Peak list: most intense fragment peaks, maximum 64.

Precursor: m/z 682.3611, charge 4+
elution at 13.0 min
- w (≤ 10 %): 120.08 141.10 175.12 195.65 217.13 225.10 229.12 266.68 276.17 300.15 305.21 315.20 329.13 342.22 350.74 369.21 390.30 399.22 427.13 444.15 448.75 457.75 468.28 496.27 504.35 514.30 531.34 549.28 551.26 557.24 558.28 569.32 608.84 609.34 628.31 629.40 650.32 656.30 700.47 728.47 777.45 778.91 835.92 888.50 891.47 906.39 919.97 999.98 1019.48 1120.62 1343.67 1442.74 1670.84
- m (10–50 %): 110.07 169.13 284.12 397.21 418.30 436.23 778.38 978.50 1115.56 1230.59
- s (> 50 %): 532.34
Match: [TMTpro]-INPVC[Carbamidomethyl]PADLVIDHSIQVDFNR
Assignment confidence: 0.99
Also possible: none
Modifications: a TMTpro tag on the N-terminus and carbamidomethylation on C5; Chemical formula: C114[13C]7H193N31[15N]2O36S; Monoisotopic mass: 2725.4182 Da; Error: -1.1 ppm; Backbone bonds with an ion: 17 of 20; From protein: Cytoplasmic aconitate hydratase (ACO1, P21399); Order not shown by the fragments: P6-A7, D8-L9, F19-N20
Identified fragments: 175.12 -> y(1); 436.23 -> y(3); 551.26 -> y(4); 650.32 -> y(5); 778.38 -> y(6); 891.47 -> y(7); 978.50 -> y(8); 1115.56 -> y(9); 558.28 -> y(9)^2+; 1230.59 -> y(10); 1343.67 -> y(11); 1442.74 -> y(12); 1670.84 -> y(14); 835.92 -> y(14)^2+; 919.97 -> y(16)^2+; 999.98 -> y(17)^2+; 418.30 -> b(1); 532.34 -> b(2); 629.40 -> b(3); 728.47 -> b(4); 888.50 -> b(5); 549.28 -> y(9)-H2O^2+; 390.30 -> a(1); 504.35 -> a(2); 700.47 -> a(4); 225.10 -> int HS; 229.12 -> int DL; 284.12 -> int PAD; 300.15 -> int ADL; 329.13 -> int C[Carbamidomethyl]PA; 397.21 -> int PADL; 399.22 -> int ADLV; 444.15 -> int C[Carbamidomethyl]PAD; 496.27 -> int PADLV; 110.07 -> H immonium; 120.08 -> F immonium; 305.21 -> intact tag

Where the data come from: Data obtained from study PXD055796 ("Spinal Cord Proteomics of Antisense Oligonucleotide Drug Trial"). The analysed material came from Homo sapiens. Sample details: run type: fraction series; material: spinal cord tissue; extract: high-pH reversed-phase peptide fraction; fraction: 87. Proteolysis: trypsin. Fragment spectra were generated by HCD and measured on Orbitrap Astral.